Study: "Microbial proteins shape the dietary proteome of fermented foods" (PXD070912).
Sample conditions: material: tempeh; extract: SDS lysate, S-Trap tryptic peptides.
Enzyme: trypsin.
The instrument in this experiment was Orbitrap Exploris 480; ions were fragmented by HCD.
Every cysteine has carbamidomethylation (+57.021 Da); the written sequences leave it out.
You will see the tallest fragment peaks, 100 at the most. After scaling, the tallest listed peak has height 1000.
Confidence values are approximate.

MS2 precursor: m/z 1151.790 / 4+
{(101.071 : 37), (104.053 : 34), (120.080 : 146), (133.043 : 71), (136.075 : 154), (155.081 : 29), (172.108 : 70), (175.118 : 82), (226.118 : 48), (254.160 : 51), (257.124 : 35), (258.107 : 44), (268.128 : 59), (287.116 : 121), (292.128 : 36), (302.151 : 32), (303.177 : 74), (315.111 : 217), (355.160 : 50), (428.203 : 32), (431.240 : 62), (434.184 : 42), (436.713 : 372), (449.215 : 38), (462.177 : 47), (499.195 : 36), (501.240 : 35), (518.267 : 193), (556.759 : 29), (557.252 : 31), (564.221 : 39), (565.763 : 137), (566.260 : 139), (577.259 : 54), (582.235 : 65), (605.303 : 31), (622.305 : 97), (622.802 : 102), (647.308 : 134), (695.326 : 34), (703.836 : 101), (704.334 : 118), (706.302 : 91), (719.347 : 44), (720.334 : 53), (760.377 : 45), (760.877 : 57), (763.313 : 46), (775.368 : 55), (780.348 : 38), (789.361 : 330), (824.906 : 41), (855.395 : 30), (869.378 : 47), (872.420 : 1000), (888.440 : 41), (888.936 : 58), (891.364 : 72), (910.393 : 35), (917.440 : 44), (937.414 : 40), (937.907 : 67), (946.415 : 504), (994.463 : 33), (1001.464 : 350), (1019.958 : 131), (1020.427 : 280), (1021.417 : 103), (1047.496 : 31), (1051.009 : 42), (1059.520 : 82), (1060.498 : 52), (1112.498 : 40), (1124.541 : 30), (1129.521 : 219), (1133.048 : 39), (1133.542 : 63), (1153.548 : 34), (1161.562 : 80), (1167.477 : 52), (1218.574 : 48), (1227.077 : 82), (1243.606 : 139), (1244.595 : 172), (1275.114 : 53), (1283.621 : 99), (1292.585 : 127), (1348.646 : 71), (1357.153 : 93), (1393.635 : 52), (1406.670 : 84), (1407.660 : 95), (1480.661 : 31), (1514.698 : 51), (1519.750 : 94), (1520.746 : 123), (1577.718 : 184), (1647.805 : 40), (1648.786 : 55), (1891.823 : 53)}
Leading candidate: RPSYTN(deam)GPQEIYIQQGNGIFGMIFPGCPSTYQEPQESQQR
Posterior probability: 0.75
Other candidates: RPSYTNGPQEIYIQ(deam)QGNGIFGMIFPGCPSTYQEPQESQQR (prob. 0.10); RPSYTNGPQEIYIQQGN(deam)GIFGMIFPGCPSTYQEPQESQQR (prob. 0.10)
Neutral mass: 4603.131 Da
Peak assignments, assuming the first:
175.12: y1+
303.18: y2+
431.24: y3+
518.27: y4+
647.31: y5+
775.37: y6+
872.42: y7+
436.71: y7++
1001.46: y8+
501.24: y8++
1129.52: y9+
1292.59: y10+
1393.64: y11+
1480.66: y12+
1577.72: y13+
789.36: y13++
869.38: y14++
1891.82: y16+
946.42: y16++
1019.96: y17++
254.16: b2+
605.30: b5+
720.33: b6+
566.26: b10++
1244.60: b11+
622.80: b11++
1407.66: b12+
704.33: b12++
1520.75: b13+
760.88: b13++
1648.79: b14+
824.91: b14++
888.94: b15++
917.44: b16++
1059.52: b19++
1133.05: b20++
1161.56: b21++
1227.08: b22++
1283.62: b23++
1357.15: b24++
855.40: y7-NH3+
428.20: y7-NH3++
1112.50: y9-NH3+
556.76: y9-NH3++
780.35: y13-H2O++
937.41: y16-H2O++
937.91: y16-NH3++
557.25: b10-H2O++
695.33: b12-H2O++
994.46: b18-NH3++
1051.01: b19-NH3++
1124.54: b20-NH3++
1218.57: b22-NH3++
1275.11: b23-NH3++
1348.65: b24-NH3++
155.08: internal GP
226.12: internal PQ
257.12: internal QQ
258.11: internal QE
292.13: internal YQ
302.15: internal GMI
315.11: internal PGC
355.16: internal PQE
462.18: internal FPGC
499.20: internal PGCPS
577.26: internal PSTYQ
706.30: internal PSTYQE
101.07: imm(Q)
104.05: imm(M)
120.08: imm(F)
133.04: imm(C(cam))
136.08: imm(Y)
1133.54: b20++ isotope